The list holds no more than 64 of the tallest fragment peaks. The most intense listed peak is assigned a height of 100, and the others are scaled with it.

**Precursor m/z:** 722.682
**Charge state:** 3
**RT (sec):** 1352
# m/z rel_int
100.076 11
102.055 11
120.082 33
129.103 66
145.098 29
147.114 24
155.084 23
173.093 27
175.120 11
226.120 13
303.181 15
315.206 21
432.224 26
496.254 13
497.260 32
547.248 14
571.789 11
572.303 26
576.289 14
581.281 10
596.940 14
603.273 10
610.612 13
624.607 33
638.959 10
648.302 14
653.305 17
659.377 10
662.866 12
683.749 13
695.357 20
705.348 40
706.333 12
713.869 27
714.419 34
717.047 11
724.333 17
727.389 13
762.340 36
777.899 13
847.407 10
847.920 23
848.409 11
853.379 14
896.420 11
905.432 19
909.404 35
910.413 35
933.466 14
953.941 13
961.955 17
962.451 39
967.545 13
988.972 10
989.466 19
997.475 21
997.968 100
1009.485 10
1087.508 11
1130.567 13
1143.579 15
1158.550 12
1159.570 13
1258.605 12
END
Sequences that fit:
#1 ATANDTERVEAVFNTDEGAR (almost certain)
Elemental formula: C88H140N28O36; Explained intensity: 34%; Source protein: Peptidase M29 aminopeptidase II (DEACI_1959, A0A8S0W925); Residues whose order the peaks leave open: A1-T2, N4-D5, T6-E10, G18-A19
Peak assignments:
762.34 y7
910.41 y8 13C
909.40 y8
120.08 imm F
145.10 a2
173.09 b2
432.22 y4
155.08 b2-H2O
997.48 y18^2
989.47 y18-NH3^2 13C
961.96 y17^2
303.18 y3
547.25 y5
648.30 y6
226.12 b3-H2O
1158.55 b11
1087.51 b10
175.12 y1
896.42 y16-NH3^2
102.06 imm E
988.97 y18-NH3^2
847.41 y15^2

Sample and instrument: Species sampled: Acididesulfobacillus acetoxydans. Sample conditions: strain: DSM 29876; material: cells; medium: anoxic basal medium with glycerol and yeast extract; time: mid-exponential phase; treatment: sulfate as electron acceptor (20 mM sulfate). The peptides come from proteins digested with trypsin. The instrument was Orbitrap Exploris 480, and the fragmentation method was HCD.